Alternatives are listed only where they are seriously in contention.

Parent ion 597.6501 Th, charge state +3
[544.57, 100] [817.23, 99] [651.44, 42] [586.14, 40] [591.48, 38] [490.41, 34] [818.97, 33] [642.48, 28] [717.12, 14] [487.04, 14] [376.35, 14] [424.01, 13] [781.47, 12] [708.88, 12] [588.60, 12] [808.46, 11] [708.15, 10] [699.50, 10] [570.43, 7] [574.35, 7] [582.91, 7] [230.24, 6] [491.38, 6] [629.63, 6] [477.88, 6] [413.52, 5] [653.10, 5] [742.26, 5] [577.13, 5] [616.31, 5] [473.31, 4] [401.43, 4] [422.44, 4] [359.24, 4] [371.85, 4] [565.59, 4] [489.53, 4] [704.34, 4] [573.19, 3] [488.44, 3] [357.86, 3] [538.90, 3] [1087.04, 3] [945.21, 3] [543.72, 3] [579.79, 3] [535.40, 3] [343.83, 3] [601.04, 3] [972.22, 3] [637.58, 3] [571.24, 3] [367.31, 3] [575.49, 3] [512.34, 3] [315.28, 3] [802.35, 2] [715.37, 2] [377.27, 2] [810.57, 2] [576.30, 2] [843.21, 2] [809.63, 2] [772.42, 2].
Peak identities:
- y1, 376.35
- y2, 490.41
- y3, 591.48
- b1, 367.31
- b5^2, 422.44
- b6^2, 487.04
- b7^2, 544.57
- b8^2, 601.04
- b9^2, 651.44
- b10^2, 708.15
- b9-H2O^2, 642.48
- b10-H2O^2, 699.50
- y1 iso1, 377.27
- y2 iso1, 491.38
Putative IDs:
1. [+229.1629]-HM[+15.9949]DITEDLTNK[+229.1629] (99%)
Modified residues: a TMT 6/10/11-plex tag on the N-terminus, oxidation on M2 and a TMT 6/10/11-plex tag on K11
Formula: C70[13C]8H129N17[15N]2O26S
Mass error: -0.1 ppm
Matched intensity: 43%
Bonds covered: 7 of 10
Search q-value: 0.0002
Order not shown by the fragments: M2-T5

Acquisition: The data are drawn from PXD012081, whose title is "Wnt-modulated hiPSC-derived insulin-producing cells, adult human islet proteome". Sample from Homo sapiens. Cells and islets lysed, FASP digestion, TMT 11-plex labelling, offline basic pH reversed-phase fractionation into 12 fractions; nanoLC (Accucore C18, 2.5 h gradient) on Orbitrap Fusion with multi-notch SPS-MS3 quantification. Recorded for this sample: run type: fraction series; material: hiPSC-derived pancreatic endocrine cells and adult pancreatic islets (mixed in TMT pool); extract: basic pH reversed-phase peptide fraction. Enzyme: trypsin. Acquisition details: instrument Orbitrap Fusion, fragmentation CID. MS2 resolution: low (0.5 m/z tolerance).